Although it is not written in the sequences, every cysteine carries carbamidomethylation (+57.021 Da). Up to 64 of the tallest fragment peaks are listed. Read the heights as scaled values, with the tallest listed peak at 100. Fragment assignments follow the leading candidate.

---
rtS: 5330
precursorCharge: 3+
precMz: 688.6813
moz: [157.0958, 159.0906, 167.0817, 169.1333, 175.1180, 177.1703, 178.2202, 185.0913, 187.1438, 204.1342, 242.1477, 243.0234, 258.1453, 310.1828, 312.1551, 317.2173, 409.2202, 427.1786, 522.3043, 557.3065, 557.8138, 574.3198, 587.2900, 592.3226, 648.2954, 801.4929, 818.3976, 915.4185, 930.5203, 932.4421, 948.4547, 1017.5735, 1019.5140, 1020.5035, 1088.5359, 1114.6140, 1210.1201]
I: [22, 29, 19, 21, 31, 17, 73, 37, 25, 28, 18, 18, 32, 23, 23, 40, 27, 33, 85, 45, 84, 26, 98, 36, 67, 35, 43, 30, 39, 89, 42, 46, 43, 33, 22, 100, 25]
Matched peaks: y1 +R (175.1180); y5 (648.2954); y7 +GL (818.3976); y8 +N (932.4421); b4 (409.2202); b5 +L (522.3043); b6^2 +P (310.1828); b10 (1019.5140); y8-NH3 (915.4185); internal-GLS (258.1453); internal-PVD (312.1551)
Top hit: AHSLLPVDDAINGLSEEQR
Estimated confidence: fairly high, 90%
Calculated mass: 2063.0283 Da; Error: -3.0 ppm; Matched intensity: 33%; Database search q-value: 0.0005; Source protein: Isovaleryl-CoA dehydrogenase, mitochondrial (IVD, P26440); Location: 32-50; Precursor neutral mass: 2063.022 Da; Residues whose order the peaks leave open: A1-L4, V7-A10, G13-L14, S15-Q18

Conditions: The sample was prepared from Homo sapiens. Recorded for this sample: material: retinal pigment epithelium, organelle-enriched fraction; clinical group: no AMD (Minnesota Grading System stage 1). Digestion protease: trypsin. Data acquired on Orbitrap Fusion Lumos.